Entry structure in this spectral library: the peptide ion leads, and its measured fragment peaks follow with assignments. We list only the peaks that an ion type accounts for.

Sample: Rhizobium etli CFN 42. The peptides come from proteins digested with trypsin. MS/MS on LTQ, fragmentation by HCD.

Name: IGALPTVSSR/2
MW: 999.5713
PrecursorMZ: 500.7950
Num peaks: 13
143.119 4 a2
171.114 15 b2
175.120 16 y1
242.151 52 b3
323.681 15 y6 2+
327.241 15 a4
355.236 4 b4
549.302 5 y5
628.344 4 y6-H2O
646.355 100 y6
759.440 6 y7
830.478 7 y8
887.500 20 y9
Conf.: almost certain, 99%

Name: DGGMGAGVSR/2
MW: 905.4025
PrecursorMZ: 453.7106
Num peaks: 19
145.062 5 a2
158.093 2 y1-NH3
161.075 3 internal GM-CO
173.057 13 b2
175.120 13 y1
189.070 3 internal GM
212.068 3 b3-H2O
230.078 43 b3
245.126 4 y2-NH3
262.152 7 y2
361.221 3 y3
418.243 29 y4
444.706 2 precursor-H2O 2+
471.270 2 y5-H2O
489.280 17 y5
529.273 2 y6-NH3
546.302 100 y6
677.343 13 y7
734.364 10 y8
Conf.: almost certain, 99%

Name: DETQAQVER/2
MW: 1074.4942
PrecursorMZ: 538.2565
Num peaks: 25
175.120 18 y1
212.104 5 internal TQ-H2O
217.083 50 a2
230.115 19 internal TQ
245.078 51 b2
301.152 4 internal TQA
304.163 16 y2
328.116 11 b3-H2O
346.126 8 b3
356.692 7 y6-H2O 2+
403.232 22 y3
407.216 6 y7-H2O 2+
407.709 7 y7-NH3 2+
416.222 7 y7 2+
456.175 6 b4-H2O
513.281 3 y4-H2O
514.263 4 y4-NH3
531.291 37 y4
545.223 4 b5
602.329 100 y5
712.377 3 y6-H2O
713.361 14 y6-NH3
730.388 49 y6
814.412 4 y7-NH3
831.436 61 y7
Conf.: almost certain, 99%

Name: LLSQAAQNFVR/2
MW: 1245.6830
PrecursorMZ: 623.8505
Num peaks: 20
120.082 5 immonium F
175.120 37 y1
199.181 51 a2
216.099 22 internal SQ
227.176 24 b2
274.189 7 y2
287.136 12 internal SQA
314.210 4 b3
421.257 4 y3
535.301 12 y4
663.360 21 y5
734.398 47 y6
788.403 5 y7-NH3
805.434 74 y7
916.468 9 y8-NH3
933.494 22 y8
1002.511 4 y9-H2O
1003.502 10 y9-NH3
1020.526 100 y9
1133.611 9 y10
Conf.: almost certain, 99%

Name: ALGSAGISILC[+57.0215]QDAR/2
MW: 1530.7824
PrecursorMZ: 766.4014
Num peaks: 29
157.134 23 a2
175.120 17 y1
185.129 14 b2
198.088 6 internal GSA-H2O
214.156 21 a3
216.099 4 internal GSA
242.151 22 b3
246.157 21 y2
273.121 5 internal GSAG
301.188 4 a4
311.173 9 b4-H2O
329.184 6 b4
361.184 5 y3
382.210 7 b5-H2O
429.247 5 a6
439.232 11 b6-H2O
457.242 8 b6
489.244 6 y4
552.317 4 b7-H2O
639.351 5 b8-H2O
649.276 27 y5
762.360 34 y6
875.444 24 y7
962.476 100 y8
1075.563 19 y9
1132.583 57 y10
1203.621 25 y11
1290.654 6 y12
1347.673 23 y13
Conf.: almost certain, 99%

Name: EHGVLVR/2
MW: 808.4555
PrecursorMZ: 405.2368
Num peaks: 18
110.072 25 immonium H
112.088 5 immonium R-NH3
158.093 11 y1-NH3
175.120 66 y1
195.088 5 internal HG
239.115 7 a2
249.099 38 b2-H2O
257.160 4 y2-NH3
267.110 20 b2
270.183 4 internal GVL
274.189 7 y2
306.121 12 b3-H2O
324.131 4 b3
340.715 27 y6 2+
387.273 17 y3
396.232 20 precursor-H2O 2+
486.342 11 y4
543.364 100 y5
Conf.: almost certain, 99%